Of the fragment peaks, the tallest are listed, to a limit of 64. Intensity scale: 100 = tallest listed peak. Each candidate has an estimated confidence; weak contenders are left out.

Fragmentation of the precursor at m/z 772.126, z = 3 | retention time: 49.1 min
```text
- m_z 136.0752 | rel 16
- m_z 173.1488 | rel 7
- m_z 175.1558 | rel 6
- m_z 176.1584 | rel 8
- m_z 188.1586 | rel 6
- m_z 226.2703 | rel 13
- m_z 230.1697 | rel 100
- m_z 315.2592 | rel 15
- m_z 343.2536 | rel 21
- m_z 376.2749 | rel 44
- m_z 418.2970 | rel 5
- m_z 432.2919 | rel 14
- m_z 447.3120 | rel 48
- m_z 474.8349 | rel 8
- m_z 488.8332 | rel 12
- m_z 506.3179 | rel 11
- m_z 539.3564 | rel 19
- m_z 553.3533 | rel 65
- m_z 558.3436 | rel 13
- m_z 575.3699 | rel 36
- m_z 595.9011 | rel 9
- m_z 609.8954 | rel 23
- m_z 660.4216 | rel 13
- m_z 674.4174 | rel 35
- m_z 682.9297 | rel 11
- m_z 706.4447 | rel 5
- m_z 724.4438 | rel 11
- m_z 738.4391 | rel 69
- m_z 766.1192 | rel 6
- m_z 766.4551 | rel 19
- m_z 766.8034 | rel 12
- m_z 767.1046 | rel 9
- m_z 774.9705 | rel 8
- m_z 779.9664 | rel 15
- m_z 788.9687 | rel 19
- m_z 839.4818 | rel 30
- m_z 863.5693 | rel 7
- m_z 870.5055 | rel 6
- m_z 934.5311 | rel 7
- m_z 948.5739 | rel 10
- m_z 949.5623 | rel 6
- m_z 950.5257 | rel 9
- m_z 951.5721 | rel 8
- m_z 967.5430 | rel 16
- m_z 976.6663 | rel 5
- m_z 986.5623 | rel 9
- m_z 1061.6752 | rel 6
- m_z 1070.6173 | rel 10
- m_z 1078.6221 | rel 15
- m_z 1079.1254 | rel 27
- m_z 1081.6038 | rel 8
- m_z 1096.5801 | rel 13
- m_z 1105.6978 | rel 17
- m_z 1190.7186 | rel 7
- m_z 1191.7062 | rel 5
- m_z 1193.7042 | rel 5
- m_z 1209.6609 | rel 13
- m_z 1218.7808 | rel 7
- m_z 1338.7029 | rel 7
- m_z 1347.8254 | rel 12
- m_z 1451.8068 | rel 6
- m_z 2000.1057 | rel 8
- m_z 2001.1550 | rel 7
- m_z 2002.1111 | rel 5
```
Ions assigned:
y_1 +K[+229.1629] 376.2749
y_2 +A 447.3120
y_3 +Q 575.3699
y_4 +Y 738.4391
y_5 +T 839.4818
y_6 +Q 967.5430
y_7 +E 1096.5801
y_8 +L 1209.6609
y_9 +E 1338.7029
y_10 +L 1451.8068
y_12^2 +YK[+229.1629] 986.5623
b_1 +[+229.1629]-L 343.2536
b_2 +Y 506.3179
b_3 +K[+229.1629] 863.5693
b_3^2 432.2919
b_4 +L 976.6663
b_4^2 488.8332
b_5 +E 1105.6978
b_5^2 553.3533
b_6 +L 1218.7808
b_6^2 609.8954
b_7 +E 1347.8254
b_7^2 674.4174
b_9^2 +QT 788.9687
b_10^2 +Y 870.5055
b_11^2 +Q 934.5311
y_3-NH3 558.3436
b_9-H2O^2 779.9664
a_1 315.2592
precursor-H2O^3 766.1192
precursor-NH3^3 766.4551
imm. Y 136.0752
whole tag 230.1697
Plausible peptides:
1. [+229.1629]-LYK[+229.1629]LELEQTYQAK[+229.1629] - 0.99
Modified residues: a TMT 6/10/11-plex tag on the N-terminus, a TMT 6/10/11-plex tag on K3 and a TMT 6/10/11-plex tag on K13
Theoretical neutral mass: 2313.3553 Da
Intensity explained: 72%
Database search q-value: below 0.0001
Protein's organism: Homo sapiens
Precursor neutral mass: 2313.356 Da

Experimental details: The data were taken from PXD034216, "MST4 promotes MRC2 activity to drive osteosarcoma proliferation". The sample derives from Homo sapiens. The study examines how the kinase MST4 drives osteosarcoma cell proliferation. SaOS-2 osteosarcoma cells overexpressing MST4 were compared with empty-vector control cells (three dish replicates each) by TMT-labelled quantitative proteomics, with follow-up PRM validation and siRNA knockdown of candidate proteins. Sample conditions: strain: SaOS-2; material: osteosarcoma cells; tmt mix: MST4 overexpression and empty vector control, three replicates each. Digestion: trypsin. Mass spectrometer: Orbitrap Fusion. Fragmentation method: HCD.